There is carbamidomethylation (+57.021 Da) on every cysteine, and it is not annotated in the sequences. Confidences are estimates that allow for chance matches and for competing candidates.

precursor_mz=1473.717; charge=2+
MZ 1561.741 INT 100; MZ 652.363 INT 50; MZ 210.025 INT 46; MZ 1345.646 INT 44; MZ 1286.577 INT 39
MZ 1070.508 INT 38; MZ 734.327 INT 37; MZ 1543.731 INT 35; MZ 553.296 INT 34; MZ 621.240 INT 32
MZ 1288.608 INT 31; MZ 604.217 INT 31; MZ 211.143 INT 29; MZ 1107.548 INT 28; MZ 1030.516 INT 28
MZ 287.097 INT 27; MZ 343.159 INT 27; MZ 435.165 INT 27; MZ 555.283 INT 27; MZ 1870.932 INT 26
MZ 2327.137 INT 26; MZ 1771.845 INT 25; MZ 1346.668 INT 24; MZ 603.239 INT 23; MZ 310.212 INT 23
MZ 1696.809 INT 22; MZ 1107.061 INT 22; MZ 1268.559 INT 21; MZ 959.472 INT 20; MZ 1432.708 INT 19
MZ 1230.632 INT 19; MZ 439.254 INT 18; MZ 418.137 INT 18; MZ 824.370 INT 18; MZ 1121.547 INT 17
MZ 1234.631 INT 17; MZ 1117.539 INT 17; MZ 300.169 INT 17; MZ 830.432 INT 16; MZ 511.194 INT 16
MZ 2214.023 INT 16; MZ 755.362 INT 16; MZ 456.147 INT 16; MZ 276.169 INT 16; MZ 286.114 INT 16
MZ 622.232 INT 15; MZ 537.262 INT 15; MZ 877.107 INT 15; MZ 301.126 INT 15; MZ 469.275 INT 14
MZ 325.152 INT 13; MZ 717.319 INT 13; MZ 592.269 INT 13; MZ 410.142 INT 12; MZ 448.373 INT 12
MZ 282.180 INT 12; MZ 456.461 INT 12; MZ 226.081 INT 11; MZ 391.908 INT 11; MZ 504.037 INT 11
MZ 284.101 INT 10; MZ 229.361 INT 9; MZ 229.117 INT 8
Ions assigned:
276.169	b2
282.180	internal PLA
286.114	internal NGN
310.212	internal PLV
325.152	internal VEN-H2O
343.159	internal VEN
418.137	y4-NH3
435.165	y4
439.254	internal EPLV
469.275	b4-NH3
553.296	internal PLVEN
604.217	y5-NH3
621.240	y5
652.363	internal PLVENV
734.327	y6
830.432	b8
959.472	b9
1030.516	b10
1107.061	b21 2+
1117.539	b11
1230.632	b12
1345.646	b13
1432.708	b14
1543.731	b15-H2O
1561.741	b15
1771.845	b17
1870.932	b18
2214.023	y20-H2O
Possible sequences:
1) FKPLAGTDEASLDSEPLVENVLWNGNM 99%
Modified residues: none
Elemental formula: C130H200N32O44S
Share of listed intensity explained: 53%
Observed mass: 2945.419 Da
Residues the ladder does not order: F1-K2, P3-D8, P16-L17, E19-V21, N24-M27

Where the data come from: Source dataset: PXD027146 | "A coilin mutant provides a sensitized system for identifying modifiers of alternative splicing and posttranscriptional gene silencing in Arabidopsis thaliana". The sample under study is from Arabidopsis thaliana. The sample: strain: Col-0; material: seedlings; time: 2 weeks old. Proteins were cut into peptides with trypsin. Instrument used: Q Exactive. Fragmentation used: HCD.